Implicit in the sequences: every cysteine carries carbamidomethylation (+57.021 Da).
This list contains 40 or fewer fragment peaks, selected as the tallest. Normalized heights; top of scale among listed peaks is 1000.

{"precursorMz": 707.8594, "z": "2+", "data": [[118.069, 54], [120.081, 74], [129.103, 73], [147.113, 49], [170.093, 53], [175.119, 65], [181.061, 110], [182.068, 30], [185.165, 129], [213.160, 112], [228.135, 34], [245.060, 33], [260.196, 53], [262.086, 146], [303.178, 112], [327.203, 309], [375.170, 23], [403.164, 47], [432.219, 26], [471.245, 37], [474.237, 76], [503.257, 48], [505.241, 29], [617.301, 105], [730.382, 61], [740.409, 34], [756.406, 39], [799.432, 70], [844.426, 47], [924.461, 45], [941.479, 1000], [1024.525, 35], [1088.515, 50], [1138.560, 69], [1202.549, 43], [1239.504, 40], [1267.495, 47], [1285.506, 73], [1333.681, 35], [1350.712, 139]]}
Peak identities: y1-H2O at 129.10 | y1 at 147.11 | b3 at 327.20 | y8++ at 471.25 | b4 at 474.24 | y8-NH3 at 924.46 | y8 at 941.48 | y9 at 1088.52
Rank 1: TPKM(+15.99)RHSDGLEK (prob. 0.70)

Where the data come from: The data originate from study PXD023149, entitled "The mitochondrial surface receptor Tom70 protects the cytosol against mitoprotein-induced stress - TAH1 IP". organism=Saccharomyces cerevisiae. The proteins underwent trypsin digestion. Note that the instrument was Q Exactive HF. Fragments with a clear isotope pattern were recalculated as singly charged ions.